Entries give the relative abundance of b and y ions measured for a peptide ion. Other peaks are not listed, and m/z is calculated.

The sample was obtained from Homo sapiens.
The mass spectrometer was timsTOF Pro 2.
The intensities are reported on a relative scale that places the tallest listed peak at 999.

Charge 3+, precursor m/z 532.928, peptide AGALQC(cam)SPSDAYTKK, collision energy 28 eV
> 275.208/393 y_2
> 313.187/262 b_4
> 363.195/352 y_6++
> 376.255/336 y_3
> 441.246/311 b_5
> 455.237/999 y_8++
> 498.753/631 y_9++
> 539.319/540 y_4
> 578.769/884 y_10++
> 601.276/426 b_6
> 610.356/835 y_5
> 642.798/663 y_11++
> 688.308/98 b_7
> 699.340/270 y_12++
> 725.383/941 y_6
> 734.859/319 y_13++
> 763.369/418 y_14++
> 812.415/631 y_7
> 872.393/246 b_9
> 909.468/581 y_8
> 987.420/483 b_10
> 996.500/794 y_9
> 1156.530/188 y_10
> 1284.589/180 y_11

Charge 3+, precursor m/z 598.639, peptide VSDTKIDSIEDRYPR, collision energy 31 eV
> 296.172/999 y_4++
> 474.749/674 y_7++
> 518.265/837 y_8++
> 531.277/325 b_5
> 575.778/941 y_9++
> 591.336/290 y_4
> 602.291/743 b_11++
> 632.320/918 y_10++
> 696.367/314 y_11++
> 746.891/511 y_12++
> 804.405/465 y_13++
> 847.921/616 y_14++
> 1035.522/523 y_8

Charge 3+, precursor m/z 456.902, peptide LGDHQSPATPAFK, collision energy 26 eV
> 294.181/360 y_2
> 366.208/559 y_7++
> 423.199/160 b_4
> 462.271/813 y_4
> 542.283/280 y_10++
> 634.356/999 y_6
> 638.289/146 b_6
> 806.379/133 b_8

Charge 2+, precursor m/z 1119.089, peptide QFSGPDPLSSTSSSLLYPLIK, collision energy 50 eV
> 470.334/999 y_4
> 632.267/291 b_6
> 633.397/493 y_5
> 946.597/126 y_8
> 1291.580/164 b_13
> 1308.741/164 y_12
> 1605.910/316 y_15